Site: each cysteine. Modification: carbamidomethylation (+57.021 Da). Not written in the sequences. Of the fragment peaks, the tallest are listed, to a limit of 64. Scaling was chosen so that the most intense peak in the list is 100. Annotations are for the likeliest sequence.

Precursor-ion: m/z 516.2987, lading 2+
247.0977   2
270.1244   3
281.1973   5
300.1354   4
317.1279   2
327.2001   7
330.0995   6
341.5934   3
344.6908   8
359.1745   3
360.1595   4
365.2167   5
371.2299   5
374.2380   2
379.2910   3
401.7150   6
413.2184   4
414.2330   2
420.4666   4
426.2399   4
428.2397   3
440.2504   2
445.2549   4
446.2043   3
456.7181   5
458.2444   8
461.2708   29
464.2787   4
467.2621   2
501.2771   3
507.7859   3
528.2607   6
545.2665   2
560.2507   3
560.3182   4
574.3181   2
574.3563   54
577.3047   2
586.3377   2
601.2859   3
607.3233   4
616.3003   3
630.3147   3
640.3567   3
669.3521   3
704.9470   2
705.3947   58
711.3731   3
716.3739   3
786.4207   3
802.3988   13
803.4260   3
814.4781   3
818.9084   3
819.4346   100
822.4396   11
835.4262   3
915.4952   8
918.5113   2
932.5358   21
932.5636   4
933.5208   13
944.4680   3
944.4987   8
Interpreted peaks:
- b3, 327.20
- y7-17(2+), 344.69
- int LNM, 359.17
- int ISVA, 371.23
- y4, 374.24
- y8-17(2+), 401.72
- int NMIS, 446.20
- b4, 458.24
- y5, 461.27
- precursor-17(2+), 507.79
- y6, 574.36
- b6-18, 640.36
- y7, 705.39
- y8-17, 802.40
- y8, 819.43
- y9-17, 915.50
- y9, 932.54
Possible peptides: {"VLNMISVAGK": "99%"}
Chemical formula: C45H82N12O13S
Calculated mass: 1030.5845 Da
Explained intensity: 65%
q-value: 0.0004
Source protein: Outer membrane pilus secretion channel CpaC (cpaC, A0A0H3CC36)
Taxon: Caulobacter vibrioides
Order taken from the database: V7-K10

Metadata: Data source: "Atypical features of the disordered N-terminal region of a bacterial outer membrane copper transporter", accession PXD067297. This one is from Caulobacter vibrioides NA1000. Sample details: strain: NA1000; medium: PYE. Proteolysis was carried out with trypsin. Run on timsTOF Pro.